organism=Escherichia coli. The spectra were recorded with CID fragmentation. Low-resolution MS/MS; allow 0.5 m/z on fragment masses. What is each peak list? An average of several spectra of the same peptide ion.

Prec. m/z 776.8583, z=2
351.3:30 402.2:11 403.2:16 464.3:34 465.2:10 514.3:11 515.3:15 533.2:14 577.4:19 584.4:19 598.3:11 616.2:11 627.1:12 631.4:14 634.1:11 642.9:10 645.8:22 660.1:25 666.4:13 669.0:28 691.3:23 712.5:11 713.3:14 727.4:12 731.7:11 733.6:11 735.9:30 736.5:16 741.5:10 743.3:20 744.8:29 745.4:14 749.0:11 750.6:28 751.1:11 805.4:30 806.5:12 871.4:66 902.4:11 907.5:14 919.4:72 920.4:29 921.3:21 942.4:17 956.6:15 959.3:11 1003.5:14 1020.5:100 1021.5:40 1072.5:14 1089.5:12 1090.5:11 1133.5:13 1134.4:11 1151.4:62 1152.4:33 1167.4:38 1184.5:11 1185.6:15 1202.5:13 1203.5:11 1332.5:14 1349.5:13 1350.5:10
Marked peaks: {"351.3": "y3", "402.2": "b4", "403.2": "y7++", "464.3": "y4", "465.2": "y4 isotope", "515.3": "b5-H2O", "533.2": "b5", "577.4": "y5", "616.2": "b6-H2O", "634.1": "b6", "669.0": "y12++", "691.3": "y6", "805.4": "y7", "806.5": "y7 isotope", "902.4": "y8-NH3", "919.4": "y8", "920.4": "y8 isotope", "959.3": "b9-NH3", "1003.5": "y9-NH3", "1020.5": "y9", "1021.5": "y9 isotope", "1072.5": "b10-NH3", "1089.5": "b10", "1133.5": "y10-H2O", "1134.4": "y10-H2O isotope", "1151.4": "y10", "1152.4": "y10 isotope", "1184.5": "b11-H2O", "1185.6": "b11-NH3", "1202.5": "b11", "1203.5": "b11 isotope", "1332.5": "b12-NH3", "1349.5": "b12", "1350.5": "b12 isotope"}
Candidate: TDGQMTNNNLLM(ox)GK - 0.99
PTMs: oxidation on M12 | Molecular formula: C61H105N19O24S2 | Protein match: Iron-sulfur cluster assembly protein SufD (sufD, P77689)